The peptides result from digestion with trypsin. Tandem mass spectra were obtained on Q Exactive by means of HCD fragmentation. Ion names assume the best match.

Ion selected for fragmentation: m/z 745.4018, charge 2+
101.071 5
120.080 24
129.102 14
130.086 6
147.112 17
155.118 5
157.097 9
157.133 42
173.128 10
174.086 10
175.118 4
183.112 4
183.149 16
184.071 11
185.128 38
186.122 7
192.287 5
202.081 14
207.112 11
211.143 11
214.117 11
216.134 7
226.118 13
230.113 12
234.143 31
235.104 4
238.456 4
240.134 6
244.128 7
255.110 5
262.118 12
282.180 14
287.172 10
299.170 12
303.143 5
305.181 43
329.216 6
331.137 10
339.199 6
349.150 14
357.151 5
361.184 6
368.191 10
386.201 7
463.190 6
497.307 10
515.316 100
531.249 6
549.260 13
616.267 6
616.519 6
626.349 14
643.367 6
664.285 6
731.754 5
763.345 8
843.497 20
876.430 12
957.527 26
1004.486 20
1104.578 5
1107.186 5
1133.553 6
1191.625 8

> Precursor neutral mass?
1488.789 Da, the result of (m/z minus 1.00728) times 2.

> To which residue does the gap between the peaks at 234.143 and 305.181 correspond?
The spacing comes out at 71.038. That corresponds to alanine (A), residue mass 71.037.

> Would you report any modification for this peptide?
None to report.

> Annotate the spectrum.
{"147.11": "y1", "234.14": "y2", "305.18": "y3", "515.32": "y5", "643.37": "y6", "843.50": "y8", "957.53": "y9", "1191.63": "y11", "185.13": "b2", "299.17": "b3", "386.20": "b4", "129.10": "y1-18", "130.09": "y1-17", "216.13": "y2-18", "287.17": "y3-18", "497.31": "y5-18", "626.35": "y6-17", "368.19": "b4-18", "157.13": "a2", "174.09": "internal NS-28", "183.15": "internal PI-28", "184.07": "internal NS-18", "186.12": "internal NV-28", "202.08": "internal NS", "207.11": "internal SF-28", "211.14": "internal PI", "214.12": "internal NV", "226.12": "internal QP", "230.11": "internal TQ", "235.10": "internal SF", "262.12": "internal FN", "282.18": "internal PIA", "331.14": "internal NSF-18", "339.20": "internal QPI", "349.15": "internal NSF", "361.18": "internal FNV", "463.19": "internal NSFN", "101.07": "immonium Q", "120.08": "immonium F"}

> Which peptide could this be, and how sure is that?
IANSFNVTQPIASK
Estimated confidence: confident
Could also be: none in contention

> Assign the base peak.
The signal at m/z 515.316 is annotated y5: the last 5 residues (PIASK), charge 1+.